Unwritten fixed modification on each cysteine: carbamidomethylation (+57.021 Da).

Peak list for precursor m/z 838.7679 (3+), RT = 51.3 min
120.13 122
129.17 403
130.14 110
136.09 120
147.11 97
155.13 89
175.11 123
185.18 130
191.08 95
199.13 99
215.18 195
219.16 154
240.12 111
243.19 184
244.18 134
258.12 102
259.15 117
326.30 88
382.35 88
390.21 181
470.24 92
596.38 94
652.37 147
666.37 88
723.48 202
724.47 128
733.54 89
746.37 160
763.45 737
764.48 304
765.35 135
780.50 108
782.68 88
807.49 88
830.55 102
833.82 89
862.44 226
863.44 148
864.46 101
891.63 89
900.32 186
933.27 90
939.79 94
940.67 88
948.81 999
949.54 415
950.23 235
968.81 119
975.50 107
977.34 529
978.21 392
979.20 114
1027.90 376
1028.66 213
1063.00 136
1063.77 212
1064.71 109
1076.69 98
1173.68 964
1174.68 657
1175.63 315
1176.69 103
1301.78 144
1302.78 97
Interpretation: LEM[Oxidation]ATGPPGTLEKPTIVPSAFGER (confident)
Mods: oxidation on M3
Molecular formula: C111H180N28O36S
Calculated monoisotopic mass: 2513.2836 Da
Intensity explained: 55%
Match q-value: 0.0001
Protein: Uncharacterized protein (A0A913YB59)
Protein's organism: Exaiptasia diaphana
Precursor neutral mass: 2513.282 Da
Peak assignments: 175.11 (y1) | 666.37 (y6) | 763.45 (y7) | 382.35 (y7++) | 862.44 (y8) | 975.50 (y9) | 1076.69 (y10) | 1173.68 (y11) | 1301.78 (y12) | 900.32 (y17++) | 948.81 (y18++) | 977.34 (y19++) | 1027.90 (y20++) | 1063.00 (y21++) | 243.19 (b2) | 390.21 (b3) | 746.37 (y7-NH3) | 215.18 (a2) | 968.81 (b19++ or y19-NH3++) | 120.13 (immonium F) | 764.48 (y7 iso1) | 863.44 (y8 iso1) | 1174.68 (y11 iso1) | 1302.78 (y12 iso1)

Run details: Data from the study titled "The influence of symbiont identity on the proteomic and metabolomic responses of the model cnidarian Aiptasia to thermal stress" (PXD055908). Derived from Exaiptasia diaphana. Recorded for this sample: material: host tissue fraction (symbionts removed). Proteolysis was carried out with trypsin. Instrument and fragmentation method: Orbitrap Fusion Lumos, HCD. Low-resolution MS/MS; allow 0.5 m/z on fragment masses.